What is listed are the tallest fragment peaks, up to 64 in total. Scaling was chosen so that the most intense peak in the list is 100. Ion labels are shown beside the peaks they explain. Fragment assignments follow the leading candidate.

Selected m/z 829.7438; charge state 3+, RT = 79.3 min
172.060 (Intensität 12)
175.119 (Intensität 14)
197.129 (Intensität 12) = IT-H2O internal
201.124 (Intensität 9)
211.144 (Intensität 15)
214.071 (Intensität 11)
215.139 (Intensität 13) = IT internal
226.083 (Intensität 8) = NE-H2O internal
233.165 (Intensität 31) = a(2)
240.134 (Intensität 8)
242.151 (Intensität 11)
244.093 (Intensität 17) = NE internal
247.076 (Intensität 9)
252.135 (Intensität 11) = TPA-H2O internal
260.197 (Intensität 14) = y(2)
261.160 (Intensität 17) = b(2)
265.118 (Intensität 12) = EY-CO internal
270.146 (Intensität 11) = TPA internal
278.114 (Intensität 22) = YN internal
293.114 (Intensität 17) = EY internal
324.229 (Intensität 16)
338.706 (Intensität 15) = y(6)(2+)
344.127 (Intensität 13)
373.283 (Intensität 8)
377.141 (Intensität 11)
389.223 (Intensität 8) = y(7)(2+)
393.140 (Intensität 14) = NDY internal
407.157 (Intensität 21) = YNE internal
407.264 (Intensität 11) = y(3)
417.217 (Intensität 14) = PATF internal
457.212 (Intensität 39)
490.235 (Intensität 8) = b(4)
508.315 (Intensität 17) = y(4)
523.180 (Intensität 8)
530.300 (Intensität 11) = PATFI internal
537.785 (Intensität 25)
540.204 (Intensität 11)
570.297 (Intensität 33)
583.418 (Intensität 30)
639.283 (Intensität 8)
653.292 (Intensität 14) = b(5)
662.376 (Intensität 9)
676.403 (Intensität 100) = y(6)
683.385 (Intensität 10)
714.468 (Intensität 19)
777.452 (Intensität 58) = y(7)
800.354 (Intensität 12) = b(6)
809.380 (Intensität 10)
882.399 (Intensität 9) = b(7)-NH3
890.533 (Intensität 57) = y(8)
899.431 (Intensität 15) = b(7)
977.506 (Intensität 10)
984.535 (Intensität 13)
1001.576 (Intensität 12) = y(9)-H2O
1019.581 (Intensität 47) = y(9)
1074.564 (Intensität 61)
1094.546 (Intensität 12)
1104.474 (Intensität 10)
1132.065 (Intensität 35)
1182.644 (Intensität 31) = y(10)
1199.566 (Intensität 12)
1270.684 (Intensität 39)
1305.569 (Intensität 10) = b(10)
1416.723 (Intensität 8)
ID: IFNDYFVYNEYEITPATFIK
Confidence in the match: very high
Modifications: none
Elemental formula: C121H167N23O34
Theoretical neutral mass: 2486.2046 Da
Error: +2.0 ppm
Cleavages seen: 13 of 19
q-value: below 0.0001

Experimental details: Species: Maribacter sp. MAR_2009_72. enzyme=trypsin. For these measurements the instrument was Q Exactive HF and fragmentation was done by HCD.